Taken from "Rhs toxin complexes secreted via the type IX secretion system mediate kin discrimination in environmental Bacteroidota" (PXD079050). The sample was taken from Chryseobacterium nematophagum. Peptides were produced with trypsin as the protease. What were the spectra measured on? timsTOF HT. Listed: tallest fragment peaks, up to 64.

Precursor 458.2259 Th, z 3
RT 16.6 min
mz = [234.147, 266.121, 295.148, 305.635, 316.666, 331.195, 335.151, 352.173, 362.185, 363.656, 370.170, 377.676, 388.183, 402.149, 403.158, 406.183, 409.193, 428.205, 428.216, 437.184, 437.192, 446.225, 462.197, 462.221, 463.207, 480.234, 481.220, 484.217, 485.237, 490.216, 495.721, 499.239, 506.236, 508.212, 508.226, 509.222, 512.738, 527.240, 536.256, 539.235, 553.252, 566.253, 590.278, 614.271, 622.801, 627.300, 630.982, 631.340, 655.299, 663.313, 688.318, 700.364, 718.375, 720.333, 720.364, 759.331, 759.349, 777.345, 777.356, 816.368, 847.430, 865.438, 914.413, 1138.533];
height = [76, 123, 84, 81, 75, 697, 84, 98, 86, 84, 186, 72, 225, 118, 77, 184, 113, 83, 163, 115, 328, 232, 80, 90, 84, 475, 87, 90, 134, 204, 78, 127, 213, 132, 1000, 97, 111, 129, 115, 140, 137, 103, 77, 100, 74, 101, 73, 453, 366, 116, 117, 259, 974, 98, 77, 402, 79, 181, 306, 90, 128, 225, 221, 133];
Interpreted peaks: y2 +SK 234.147, y3 +P 331.195, y4 +D 446.225, y6 +GK 631.340, y7 +S 718.375, y8 +F 865.438, y13^2 622.801, b3 +GAH 266.121, b6 +GGG 437.192, b7 +A 508.226, b8 +F 655.299, y4-H2O 428.216, y7-H2O 700.364, y8-H2O 847.430, b7-H2O 490.216, b12-H2O^2 512.738, a6 409.193, a7 480.234, a8 627.300, internal-SGKD 388.183
Rank 1: GAHGGGAFSGKDPSK 99%
PTMs: none | Calculated monoisotopic mass: 1371.6531 Da | Precursor error: +2.0 ppm | Share of listed intensity explained: 54% | Cleavages seen: 9 of 14 | Protein: S-adenosylmethionine synthase (metK, A0A3M7LEA7) | Residues: 275-289 | Residues whose order the peaks leave open: G1-A2, G10-K11, S14-K15